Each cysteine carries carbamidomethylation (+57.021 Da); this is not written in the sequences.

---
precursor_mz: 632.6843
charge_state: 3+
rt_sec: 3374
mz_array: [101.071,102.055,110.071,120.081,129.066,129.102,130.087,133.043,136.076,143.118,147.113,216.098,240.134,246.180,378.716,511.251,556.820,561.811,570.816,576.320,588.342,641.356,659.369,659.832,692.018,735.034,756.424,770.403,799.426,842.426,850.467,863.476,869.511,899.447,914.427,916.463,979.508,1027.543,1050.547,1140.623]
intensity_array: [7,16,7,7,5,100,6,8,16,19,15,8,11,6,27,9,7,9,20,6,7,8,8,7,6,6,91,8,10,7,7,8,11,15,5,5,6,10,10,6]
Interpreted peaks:
ion	m/z
y1	147.113
y2	246.180
y7	659.369
y8	756.424
y8 2+	378.716
y9	869.511
y15 2+	799.426
y16 2+	863.476
b6	641.356
b7	770.403
b8	899.447
b9	1027.543
b10	1140.623
b10 2+	570.816
y1-H2O	129.102
y1-NH3	130.087
b5-NH3	511.251
b10-H2O 2+	561.811
a2	143.118
int(AG-CO)	101.071
int(AG)	129.066
Imm-E	102.055
Peptide: GLKDNIEEKLPAGEGVVK 0.99
Precursor mass error: -2.8 ppm
Matched intensity: 75%
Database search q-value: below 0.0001
Neutral mass: 1895.031 Da
Stretches of unproven order: G1-L2, D4-I6, A12-V16

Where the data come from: Sample conditions: material: tempeh; extract: SDS lysate, S-Trap tryptic peptides. The protease here was trypsin. Instrument: Orbitrap Exploris 480; fragmentation: HCD.